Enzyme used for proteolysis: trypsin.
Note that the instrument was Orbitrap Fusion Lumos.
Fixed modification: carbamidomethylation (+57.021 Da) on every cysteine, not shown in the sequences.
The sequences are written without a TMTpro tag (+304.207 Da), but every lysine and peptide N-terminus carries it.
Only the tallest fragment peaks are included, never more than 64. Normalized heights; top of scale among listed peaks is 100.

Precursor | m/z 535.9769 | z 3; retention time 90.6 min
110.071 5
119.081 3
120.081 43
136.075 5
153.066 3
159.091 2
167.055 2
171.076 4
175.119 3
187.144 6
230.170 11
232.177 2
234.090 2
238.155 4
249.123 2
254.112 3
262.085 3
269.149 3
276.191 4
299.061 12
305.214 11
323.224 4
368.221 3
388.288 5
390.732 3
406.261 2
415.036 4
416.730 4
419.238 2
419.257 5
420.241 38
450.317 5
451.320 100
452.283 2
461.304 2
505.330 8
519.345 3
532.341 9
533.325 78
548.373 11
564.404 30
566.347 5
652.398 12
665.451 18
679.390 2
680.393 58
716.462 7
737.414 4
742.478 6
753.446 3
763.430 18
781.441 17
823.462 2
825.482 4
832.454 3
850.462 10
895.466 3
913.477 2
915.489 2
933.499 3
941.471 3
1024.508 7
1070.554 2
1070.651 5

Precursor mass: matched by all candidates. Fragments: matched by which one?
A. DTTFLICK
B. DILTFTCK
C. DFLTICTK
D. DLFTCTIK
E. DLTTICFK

Selected: D, DLFTCTIK.

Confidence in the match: 0.99
Peaks accounted for: 120.081 immonium F, 234.090 TC-28 internal, 249.123 FT internal, 262.085 TC internal, 305.214 cleaved tag, 420.241 b1, 451.320 y1, 505.330 a2, 533.325 b2, 564.404 y2, 652.398 a3, 665.451 y3, 680.393 b3, 753.446 a4, 763.430 b4-18, 781.441 b4, 825.482 y4, 913.477 a5, 941.471 b5, 1024.508 b6-18